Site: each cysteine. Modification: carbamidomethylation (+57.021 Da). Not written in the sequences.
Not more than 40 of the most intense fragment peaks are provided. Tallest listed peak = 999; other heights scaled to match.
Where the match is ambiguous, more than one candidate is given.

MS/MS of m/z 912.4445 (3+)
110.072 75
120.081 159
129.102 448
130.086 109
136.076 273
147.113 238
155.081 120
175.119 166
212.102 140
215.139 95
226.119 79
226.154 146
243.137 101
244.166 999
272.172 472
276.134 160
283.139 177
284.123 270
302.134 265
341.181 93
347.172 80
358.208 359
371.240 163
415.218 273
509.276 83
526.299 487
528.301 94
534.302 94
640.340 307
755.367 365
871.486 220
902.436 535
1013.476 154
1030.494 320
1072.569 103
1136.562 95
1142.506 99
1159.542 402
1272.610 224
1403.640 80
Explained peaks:
- imm F, 120.081
- y1-H2O, 129.102
- y1-NH3, 130.086
- imm Y, 136.076
- y1, 147.113
- b2-H2O, 155.081
- int(PN), 212.102
- y2-H2O, 226.154
- y2, 244.166
- int(QF), 276.134
- int(NPA), 283.139
- b3-H2O, 284.123
- b3, 302.134
- y3-NH3, 341.181
- y3, 358.208
- b4, 415.218
- y5-NH3, 509.276
- y5, 526.299
- b5, 528.301
- y6, 640.340
- y7, 755.367
- b8, 871.486
- y8, 902.436
- y9-NH3, 1013.476
- y9, 1030.494
- y10-NH3, 1142.506
- y10, 1159.542
- y11, 1272.610
Leading candidate: ATEILNKTPNSYMLEQFDNPANPK (prob. 90%)
Intensity explained: 82%
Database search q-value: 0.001
Protein's organism: Brachypodium distachyon
Neutral mass: 2734.312 Da

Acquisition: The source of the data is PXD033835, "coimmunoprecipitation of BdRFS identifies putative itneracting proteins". The specimen is from Brachypodium distachyon. Sample conditions: material: leaf; health: healthy; extract: co-immunoprecipitation eluate, in-gel trypsin digest. enzyme=trypsin. Source instrument: Q Exactive HF. Note that fragments of known charge are reported as if singly charged.